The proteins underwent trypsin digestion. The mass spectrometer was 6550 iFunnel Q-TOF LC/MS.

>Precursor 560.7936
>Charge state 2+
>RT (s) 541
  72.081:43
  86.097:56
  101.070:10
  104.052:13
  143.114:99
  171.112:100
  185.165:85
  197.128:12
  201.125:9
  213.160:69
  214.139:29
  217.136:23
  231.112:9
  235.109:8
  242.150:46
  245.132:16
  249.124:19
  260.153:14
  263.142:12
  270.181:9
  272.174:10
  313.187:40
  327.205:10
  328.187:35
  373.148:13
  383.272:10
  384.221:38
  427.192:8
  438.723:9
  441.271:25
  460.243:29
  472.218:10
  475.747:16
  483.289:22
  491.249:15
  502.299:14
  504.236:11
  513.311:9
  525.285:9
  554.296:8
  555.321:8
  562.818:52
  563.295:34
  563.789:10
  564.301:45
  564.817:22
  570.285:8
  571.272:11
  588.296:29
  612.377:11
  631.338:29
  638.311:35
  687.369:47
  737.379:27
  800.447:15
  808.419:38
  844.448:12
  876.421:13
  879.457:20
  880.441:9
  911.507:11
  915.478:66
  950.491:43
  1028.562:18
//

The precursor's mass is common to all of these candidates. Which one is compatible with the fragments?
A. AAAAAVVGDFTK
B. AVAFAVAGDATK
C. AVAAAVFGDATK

Result: C, AVAAAVFGDATK. Number of matched b and y ions: 1 for A, 8 for B and 14 for C.

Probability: 90%
Ions assigned:
491.249  y5
638.311  y6
737.379  y7
808.419  y8
879.457  y9
950.491  y10
475.747  y10(2+)
525.285  y11(2+)
171.112  b2
242.150  b3
313.187  b4
384.221  b5
483.289  b6
687.369  b8
72.081  immonium V